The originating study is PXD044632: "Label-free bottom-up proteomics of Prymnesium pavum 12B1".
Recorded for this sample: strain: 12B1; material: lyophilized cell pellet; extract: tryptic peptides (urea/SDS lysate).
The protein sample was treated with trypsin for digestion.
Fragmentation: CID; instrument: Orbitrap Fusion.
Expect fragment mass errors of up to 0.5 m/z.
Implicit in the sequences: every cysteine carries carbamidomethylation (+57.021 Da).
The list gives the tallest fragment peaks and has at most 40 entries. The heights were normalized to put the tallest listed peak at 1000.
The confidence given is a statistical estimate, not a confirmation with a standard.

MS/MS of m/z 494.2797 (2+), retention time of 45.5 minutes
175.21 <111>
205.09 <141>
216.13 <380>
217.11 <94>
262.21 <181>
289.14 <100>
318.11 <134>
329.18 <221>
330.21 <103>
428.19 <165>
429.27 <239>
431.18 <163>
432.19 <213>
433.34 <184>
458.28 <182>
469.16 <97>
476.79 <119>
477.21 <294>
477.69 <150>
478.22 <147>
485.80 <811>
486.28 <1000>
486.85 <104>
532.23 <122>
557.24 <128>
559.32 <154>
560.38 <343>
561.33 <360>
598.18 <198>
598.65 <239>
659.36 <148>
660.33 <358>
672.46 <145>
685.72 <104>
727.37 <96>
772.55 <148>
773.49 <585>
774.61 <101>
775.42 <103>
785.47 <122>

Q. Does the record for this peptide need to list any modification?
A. No modification to report.

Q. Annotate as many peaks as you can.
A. 175.21 is y1, 262.21 is y2, 432.19 is y4, 560.38 is y5, 659.36 is y6, 772.55 is y7, 216.13 is b2, 329.18 is b3, 428.19 is b4, 785.47 is a8

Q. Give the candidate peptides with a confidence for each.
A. SQLVQGLSR 99%

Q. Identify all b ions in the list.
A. b2, b3 and b4.